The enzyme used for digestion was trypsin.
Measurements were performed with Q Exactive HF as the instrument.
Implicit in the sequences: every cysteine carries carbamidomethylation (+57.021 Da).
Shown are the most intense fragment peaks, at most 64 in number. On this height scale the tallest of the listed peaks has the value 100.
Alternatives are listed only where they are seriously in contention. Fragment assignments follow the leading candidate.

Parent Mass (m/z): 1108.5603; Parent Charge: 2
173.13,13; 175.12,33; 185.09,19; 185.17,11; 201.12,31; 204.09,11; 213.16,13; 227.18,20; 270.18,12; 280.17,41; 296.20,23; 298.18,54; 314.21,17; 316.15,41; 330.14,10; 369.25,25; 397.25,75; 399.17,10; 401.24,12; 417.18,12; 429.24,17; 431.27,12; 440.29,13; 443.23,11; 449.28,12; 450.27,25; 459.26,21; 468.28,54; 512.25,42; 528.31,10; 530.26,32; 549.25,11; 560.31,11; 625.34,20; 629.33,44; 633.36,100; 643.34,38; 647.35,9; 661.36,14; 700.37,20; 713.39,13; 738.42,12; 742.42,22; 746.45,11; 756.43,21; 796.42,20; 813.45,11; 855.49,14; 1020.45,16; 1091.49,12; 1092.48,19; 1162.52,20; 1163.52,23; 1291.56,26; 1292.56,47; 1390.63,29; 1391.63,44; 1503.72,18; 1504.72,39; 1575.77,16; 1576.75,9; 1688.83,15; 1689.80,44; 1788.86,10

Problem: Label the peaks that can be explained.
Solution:
- 175.12: y1+
- 549.25: y4+
- 1020.45: y8+
- 1091.49: y9+
- 1162.52: y10+
- 1291.56: y11+
- 1390.63: y12+
- 1503.72: y13+
- 201.12: b2+
- 316.15: b3+
- 429.24: b4+
- 528.31: b5+
- 713.39: b7+
- 173.13: a2+
- 401.24: a4+
- 1163.52: y10+ M+1
- 1391.63: y12+ M+1

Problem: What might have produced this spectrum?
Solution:
* TVDLVNALVEAANVEECVDR: very strong